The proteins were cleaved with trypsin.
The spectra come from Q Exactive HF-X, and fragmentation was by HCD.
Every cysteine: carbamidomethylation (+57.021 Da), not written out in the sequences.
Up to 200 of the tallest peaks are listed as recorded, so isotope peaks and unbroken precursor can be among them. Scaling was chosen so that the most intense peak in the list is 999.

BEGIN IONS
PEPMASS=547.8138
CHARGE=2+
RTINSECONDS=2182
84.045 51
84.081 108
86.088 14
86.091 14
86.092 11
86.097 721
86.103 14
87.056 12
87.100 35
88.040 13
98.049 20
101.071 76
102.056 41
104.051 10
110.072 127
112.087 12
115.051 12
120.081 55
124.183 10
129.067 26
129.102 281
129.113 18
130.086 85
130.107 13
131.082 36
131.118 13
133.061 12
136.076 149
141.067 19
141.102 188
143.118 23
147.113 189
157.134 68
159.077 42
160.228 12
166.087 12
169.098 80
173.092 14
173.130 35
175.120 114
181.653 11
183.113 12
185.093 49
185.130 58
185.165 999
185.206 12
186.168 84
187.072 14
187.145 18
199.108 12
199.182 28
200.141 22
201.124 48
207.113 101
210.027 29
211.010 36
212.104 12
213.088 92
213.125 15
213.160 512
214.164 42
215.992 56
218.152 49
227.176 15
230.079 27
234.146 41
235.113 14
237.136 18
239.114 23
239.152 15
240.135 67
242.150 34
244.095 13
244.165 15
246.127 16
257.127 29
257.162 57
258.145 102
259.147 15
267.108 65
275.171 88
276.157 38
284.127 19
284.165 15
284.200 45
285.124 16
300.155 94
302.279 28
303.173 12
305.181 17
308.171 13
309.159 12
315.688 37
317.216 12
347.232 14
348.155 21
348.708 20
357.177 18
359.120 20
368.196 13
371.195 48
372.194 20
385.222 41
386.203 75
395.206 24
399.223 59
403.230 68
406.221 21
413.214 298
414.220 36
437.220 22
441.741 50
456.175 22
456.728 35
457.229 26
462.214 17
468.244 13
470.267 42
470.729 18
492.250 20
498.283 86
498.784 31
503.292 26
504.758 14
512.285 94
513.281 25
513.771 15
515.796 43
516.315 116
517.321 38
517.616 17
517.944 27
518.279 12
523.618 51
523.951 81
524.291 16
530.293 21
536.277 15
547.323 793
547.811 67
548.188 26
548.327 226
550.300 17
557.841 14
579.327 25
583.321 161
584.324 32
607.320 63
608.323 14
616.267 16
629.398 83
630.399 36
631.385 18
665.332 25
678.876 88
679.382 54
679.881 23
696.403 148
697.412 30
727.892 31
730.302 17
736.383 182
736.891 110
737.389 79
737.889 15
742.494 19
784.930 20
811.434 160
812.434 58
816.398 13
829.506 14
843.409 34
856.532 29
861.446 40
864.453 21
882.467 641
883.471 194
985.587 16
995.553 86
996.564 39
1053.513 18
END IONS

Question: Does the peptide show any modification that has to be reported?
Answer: No, there is none to report.

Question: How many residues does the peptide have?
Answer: Length: 10 residues.

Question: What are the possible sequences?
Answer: VLADLAVHEK, probability 99%

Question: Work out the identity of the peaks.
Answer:
185.165  a2
86.097  L/I immonium
882.467  y8
213.160  b2
413.214  y3
129.102  y1-H2O
883.471  y8 13C
147.113  y1
583.321  y5
811.434  y7
696.403  y6
110.072  H immonium
84.081  K-NH3 immonium
258.145  y2-H2O
300.155  int. LAD
512.285  y4
995.553  y9
498.283  y9^2
130.086  y1-NH3
186.168  a2 13C
157.134  int. LA-CO
267.108  int. HE
399.223  b4
185.130  int. LA
812.434  y7 13C
84.045  E-H2O immonium
441.741  y8^2
371.195  int. ADLA
284.200  b3
214.164  b2 13C
159.077  int. AD-CO
102.056  E immonium
996.564  y9 13C
276.157  y2
414.220  y3 13C
87.100  L/I immonium 13C
584.324  y5 13C
498.784  y9^2 13C
697.412  y6 13C
395.206  y3-H2O
239.114  int. HE-CO
864.453  y8-H2O
406.221  y7^2
348.708  y6^2
237.136  int. VH
259.147  y2-H2O 13C
187.072  int. AD
130.107  y1-H2O 13C
88.040  D immonium
308.171  int. AVH
Probably mixed in: APDGGEKENLLIQQK (3+), giving b2 169.098, y2 275.171, b3 284.127, y3 403.230, y4 516.315, y5 629.398, y7 856.532